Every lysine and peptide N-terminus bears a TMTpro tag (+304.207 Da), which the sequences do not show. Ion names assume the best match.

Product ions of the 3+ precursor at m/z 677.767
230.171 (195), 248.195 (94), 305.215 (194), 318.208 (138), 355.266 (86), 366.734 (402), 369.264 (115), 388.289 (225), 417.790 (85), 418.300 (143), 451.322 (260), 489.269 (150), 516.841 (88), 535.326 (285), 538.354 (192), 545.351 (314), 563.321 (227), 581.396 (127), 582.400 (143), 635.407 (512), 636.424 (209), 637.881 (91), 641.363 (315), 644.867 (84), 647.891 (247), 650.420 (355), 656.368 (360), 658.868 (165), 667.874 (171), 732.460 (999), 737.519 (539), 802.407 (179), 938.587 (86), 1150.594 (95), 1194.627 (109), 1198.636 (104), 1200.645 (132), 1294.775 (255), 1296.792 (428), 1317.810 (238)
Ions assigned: 451.322 (y1 +K); 538.354 (y2 +S); 635.407 (y3 +P); 318.208 (y3^2); 732.460 (y4 +P); 366.734 (y4^2); 1294.775 (y10); 647.891 (y10^2); 737.519 (b1 +K); 369.264 (b1^2); 417.790 (b2^2 +P); 516.841 (b4^2 +PT); 545.351 (b5^2 +G); 650.420 (b7^2 +PL); 563.321 (internal-PPTGPL); 305.215 (intact tag)
Leading candidate: KPPTGPLPPSK, 99%
Modifications: only the fixed ones
Theoretical neutral mass: 2030.2710 Da
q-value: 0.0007
Observed mass: 2030.279 Da

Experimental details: The sample comes from Mus musculus. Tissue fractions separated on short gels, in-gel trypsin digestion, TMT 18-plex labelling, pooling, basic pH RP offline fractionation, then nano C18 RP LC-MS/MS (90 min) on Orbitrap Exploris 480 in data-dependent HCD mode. Conditions of this sample: run type: fraction series; material: cerebellum; fraction: 30. Proteolysis: trypsin. MS instrument: Orbitrap Exploris 480 | fragmentation: HCD.